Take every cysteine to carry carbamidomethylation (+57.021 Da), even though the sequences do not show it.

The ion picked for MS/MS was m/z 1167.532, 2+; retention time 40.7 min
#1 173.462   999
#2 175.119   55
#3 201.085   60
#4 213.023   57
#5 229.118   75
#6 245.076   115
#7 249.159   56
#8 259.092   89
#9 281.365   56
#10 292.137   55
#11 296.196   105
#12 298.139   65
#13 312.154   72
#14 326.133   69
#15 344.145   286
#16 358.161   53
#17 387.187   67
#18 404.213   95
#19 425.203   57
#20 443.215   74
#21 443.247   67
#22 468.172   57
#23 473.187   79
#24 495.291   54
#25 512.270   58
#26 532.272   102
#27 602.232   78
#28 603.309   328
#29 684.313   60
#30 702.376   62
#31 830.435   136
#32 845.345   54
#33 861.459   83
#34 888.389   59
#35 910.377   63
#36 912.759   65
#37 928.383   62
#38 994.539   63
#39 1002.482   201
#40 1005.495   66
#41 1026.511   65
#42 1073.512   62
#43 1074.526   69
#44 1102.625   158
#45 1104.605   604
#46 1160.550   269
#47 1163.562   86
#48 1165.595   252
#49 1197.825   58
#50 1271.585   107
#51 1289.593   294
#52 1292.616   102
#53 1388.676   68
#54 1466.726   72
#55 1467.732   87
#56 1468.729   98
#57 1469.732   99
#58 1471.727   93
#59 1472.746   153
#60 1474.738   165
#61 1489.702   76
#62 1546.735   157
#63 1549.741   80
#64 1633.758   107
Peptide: EDVVEESGTVESAGDQVAQQEK
Reliability: 99%
Mods: none; Explained intensity: 37%; Bonds covered: 15 of 21; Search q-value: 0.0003; Measured neutral mass: 2333.049 Da; Order taken from the database: E1-D2, T9-V10, G14-D15, Q20-K22
Identified fragments:
| m/z | ion |
|---|---|
| 245.076 | b2 |
| 326.133 | b3-18 |
| 344.145 | b3 |
| 358.161 | internal-VEE |
| 387.187 | y3-17 |
| 404.213 | y3 |
| 425.203 | b4-18 |
| 443.215 | b4 |
| 532.272 | y4 |
| 603.309 | y5 |
| 702.376 | y6 |
| 830.435 | y7 |
| 845.345 | b8 |
| 928.383 | b9-18 |
| 1002.482 | y9 |
| 1073.512 | y10 |
| 1160.550 | y11 |
| 1271.585 | y12-18 |
| 1289.593 | y12 |
| 1489.702 | y14 |
| 1546.735 | y15 |
| 1633.758 | y16 |

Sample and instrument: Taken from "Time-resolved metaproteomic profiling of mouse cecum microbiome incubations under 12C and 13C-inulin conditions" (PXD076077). Digestion enzyme: trypsin. Run on Orbitrap Fusion, fragmented with HCD.